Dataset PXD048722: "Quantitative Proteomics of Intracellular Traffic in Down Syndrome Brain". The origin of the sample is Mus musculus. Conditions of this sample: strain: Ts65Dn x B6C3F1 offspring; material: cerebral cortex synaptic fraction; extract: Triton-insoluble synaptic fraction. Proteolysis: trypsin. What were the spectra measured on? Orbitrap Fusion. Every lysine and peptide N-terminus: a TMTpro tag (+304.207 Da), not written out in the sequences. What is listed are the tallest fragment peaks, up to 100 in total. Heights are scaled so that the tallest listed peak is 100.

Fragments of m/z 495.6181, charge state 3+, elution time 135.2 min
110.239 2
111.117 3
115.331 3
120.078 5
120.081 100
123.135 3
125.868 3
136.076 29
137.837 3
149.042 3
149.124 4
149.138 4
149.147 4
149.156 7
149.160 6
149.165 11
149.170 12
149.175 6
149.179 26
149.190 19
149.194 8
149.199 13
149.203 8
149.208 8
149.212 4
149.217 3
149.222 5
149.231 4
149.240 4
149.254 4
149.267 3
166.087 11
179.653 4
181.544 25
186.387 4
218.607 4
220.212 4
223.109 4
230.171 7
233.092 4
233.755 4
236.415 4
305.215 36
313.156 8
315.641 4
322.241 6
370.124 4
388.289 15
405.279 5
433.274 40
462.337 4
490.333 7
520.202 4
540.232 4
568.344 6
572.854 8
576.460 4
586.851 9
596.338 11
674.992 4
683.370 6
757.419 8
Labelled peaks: [(166.087, "y1"), (313.156, "y2"), (433.274, "b1"), (596.338, "b2"), (683.370, "b3"), (586.851, "b5²⁺"), (405.279, "a1"), (568.344, "a2"), (120.081, "immonium F"), (136.076, "immonium Y"), (305.215, "whole tag")]
Proposed sequence: QYSGKFF (probable)
Modifications: only the fixed ones
Theoretical neutral mass: 1483.8320 Da
Explained intensity: 45%
Protein: Heterogeneous nuclear ribonucleoprotein K (Hnrnpk, P61979)
Residues: 457-463
Species: Mus musculus